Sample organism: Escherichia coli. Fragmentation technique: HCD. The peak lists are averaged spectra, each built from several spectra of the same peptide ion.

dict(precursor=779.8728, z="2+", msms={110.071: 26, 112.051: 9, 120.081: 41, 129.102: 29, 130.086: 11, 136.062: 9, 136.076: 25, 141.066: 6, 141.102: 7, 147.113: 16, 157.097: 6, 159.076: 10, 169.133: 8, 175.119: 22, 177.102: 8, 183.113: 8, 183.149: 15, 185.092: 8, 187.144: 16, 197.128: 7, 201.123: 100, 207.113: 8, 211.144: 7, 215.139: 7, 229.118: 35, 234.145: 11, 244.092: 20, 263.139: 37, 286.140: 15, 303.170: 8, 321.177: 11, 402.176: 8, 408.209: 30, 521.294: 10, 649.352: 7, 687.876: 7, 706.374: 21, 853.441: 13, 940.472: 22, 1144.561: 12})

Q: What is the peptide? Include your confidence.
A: DIGEGFSFGGAISSSK
Reliability: 0.99

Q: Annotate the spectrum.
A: 120.081 is imm F, 129.102 is y1-H2O, 130.086 is y1-NH3, 147.113 is y1, 201.123 is a2, 229.118 is b2, 234.145 is y2, 244.092 is int(GEG), 286.140 is b3, 303.170 is y3-H2O, 321.177 is y3, 408.209 is y4, 521.294 is y5, 649.352 is y7, 706.374 is y8, 853.441 is y9, 940.472 is y10, 1144.561 is y12

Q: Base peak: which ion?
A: m/z 201.123: a2, the first 2 residues (DI), charge 1+, minus CO.

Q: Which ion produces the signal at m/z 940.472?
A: mz=940.472; ion=y10; description=the last 10 residues (SFGGAISSSK), charge 1+

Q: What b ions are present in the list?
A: b2 and b3.